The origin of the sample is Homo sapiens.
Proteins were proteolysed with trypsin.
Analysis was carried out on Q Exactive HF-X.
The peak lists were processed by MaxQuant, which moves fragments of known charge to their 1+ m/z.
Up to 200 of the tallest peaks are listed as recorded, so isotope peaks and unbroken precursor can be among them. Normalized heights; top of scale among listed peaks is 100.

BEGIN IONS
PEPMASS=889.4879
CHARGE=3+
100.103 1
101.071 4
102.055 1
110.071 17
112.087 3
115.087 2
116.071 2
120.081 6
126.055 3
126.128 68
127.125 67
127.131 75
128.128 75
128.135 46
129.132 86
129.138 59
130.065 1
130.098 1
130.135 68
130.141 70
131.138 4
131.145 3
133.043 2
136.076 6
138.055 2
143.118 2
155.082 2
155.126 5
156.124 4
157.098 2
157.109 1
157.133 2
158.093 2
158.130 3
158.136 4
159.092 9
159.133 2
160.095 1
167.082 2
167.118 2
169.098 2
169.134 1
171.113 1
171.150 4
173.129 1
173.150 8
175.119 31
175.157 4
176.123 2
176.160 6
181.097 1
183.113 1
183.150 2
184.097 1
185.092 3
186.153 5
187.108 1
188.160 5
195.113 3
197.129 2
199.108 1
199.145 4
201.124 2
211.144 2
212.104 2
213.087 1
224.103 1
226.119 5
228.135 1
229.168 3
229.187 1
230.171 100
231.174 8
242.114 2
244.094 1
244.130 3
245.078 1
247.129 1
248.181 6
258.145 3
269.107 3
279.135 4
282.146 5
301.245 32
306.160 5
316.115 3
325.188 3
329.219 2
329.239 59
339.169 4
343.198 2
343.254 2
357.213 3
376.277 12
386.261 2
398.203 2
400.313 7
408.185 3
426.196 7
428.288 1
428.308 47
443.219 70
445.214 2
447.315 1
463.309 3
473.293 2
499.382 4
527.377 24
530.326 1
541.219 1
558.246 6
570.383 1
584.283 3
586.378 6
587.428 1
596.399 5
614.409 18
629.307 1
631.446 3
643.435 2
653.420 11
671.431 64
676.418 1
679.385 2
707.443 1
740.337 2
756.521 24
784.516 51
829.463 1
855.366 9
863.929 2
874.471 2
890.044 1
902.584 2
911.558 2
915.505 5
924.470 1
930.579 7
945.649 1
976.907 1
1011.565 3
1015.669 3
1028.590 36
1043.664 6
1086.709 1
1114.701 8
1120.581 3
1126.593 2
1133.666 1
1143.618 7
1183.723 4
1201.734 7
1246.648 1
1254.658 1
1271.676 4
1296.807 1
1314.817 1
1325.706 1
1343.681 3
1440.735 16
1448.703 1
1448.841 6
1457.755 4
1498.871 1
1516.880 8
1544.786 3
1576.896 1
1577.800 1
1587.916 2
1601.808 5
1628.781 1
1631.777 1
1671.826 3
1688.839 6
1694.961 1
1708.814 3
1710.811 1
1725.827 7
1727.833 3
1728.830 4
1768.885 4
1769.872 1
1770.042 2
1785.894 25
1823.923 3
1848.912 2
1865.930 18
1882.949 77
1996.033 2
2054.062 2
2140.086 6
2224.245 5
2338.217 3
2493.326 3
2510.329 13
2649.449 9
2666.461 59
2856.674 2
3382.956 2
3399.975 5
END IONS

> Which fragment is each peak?
y1+ +R 175.119 | y2+ +M 306.160 | y3+ +H 443.219 | y4+ +D 558.246 | y5+ +K(+229.16) 915.505 | y6+ +L 1028.590 | y7+ +D 1143.618 | y8+ +Q 1271.676 | y9+ +W 1457.755 | y10+ +S 1544.786 | y11+ +G 1601.808 | y12+ +S 1688.839 | y13+ +P 1785.894 | y14+ +P 1882.949 | y15+ +L 1996.033 | y17+ +SG 2140.086 | y19+ +VV 2338.217 | b1+ +(+229.16)-V 329.239 | b2+ +V 428.308 | b3+ +V 527.377 | b4+ +S 614.409 | b5+ +G 671.431 | b6+ +L 784.516 | b17+ 2224.245 | y1-H2O+ 157.109 | y1-NH3+ 158.093 | y3-NH3+ 426.196 | y4-NH3+ 541.219 | y6-NH3+ 1011.565 | y7-NH3+ 1126.593 | y8-NH3+ 1254.658 | y9-NH3+ 1440.735 | y12-NH3+ 1671.826 | y14-NH3+ 1865.930 | b4-H2O+ 596.399 | b5-H2O+ 653.420 | a1+ 301.245 | a2+ 400.313 | a3+ 499.382 | a5+ 643.435 | a6+ 756.521 | p+ 2666.461 | int. GL-CO 143.118 | int. PS-CO 157.098 | int. PS-H2O 167.082 | int. PP-CO 167.118 | int. VS-H2O 169.098 | int. GL 171.113 | int. VV-CO 171.150 | int. LP-CO 183.150 | int. PS 185.092 | int. VS 187.108 | int. PP 195.113 | int. VV 199.145 | int. LP 211.144 | int. PSG-H2O 224.103 | int. VSG-H2O 226.119 | int. PSG 242.114 | int. QD 244.094 | int. VSG 244.130 | int. SGL 258.145 | int. HM 269.107 | int. PPS 282.146 | int. PPSG 339.169 | int. VVSG 343.198 | int. VSGL 357.213 | int. K(+229.16)D 473.293 | int. DLK(+229.16) 586.378 | immonium Q 101.071 | immonium H 110.071 | immonium R-NH3 112.087 | immonium W 159.092 | intact tag 230.171 | reporter ion 126.128 | reporter ion 127.125 | reporter ion 127.131 | reporter ion 128.128 | reporter ion 128.135 | reporter ion 129.132 | reporter ion 129.138 | reporter ion 130.135 | reporter ion 130.141 | reporter ion 131.138 | reporter ion 131.145 | immonium W M+1 160.095 | y1+ M+1 176.123 | intact tag M+1 231.174

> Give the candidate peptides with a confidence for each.
(+229.16)-VVVSGLPPSGSWQDLK(+229.16)DHMR
How sure: 99%

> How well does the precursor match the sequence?
The deviation from the calculated m/z of 889.4878 is +0.1 ppm.

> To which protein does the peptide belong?
Serine/arginine-rich splicing factor 1 (SRSF1, Q07955), residues 123 to 142.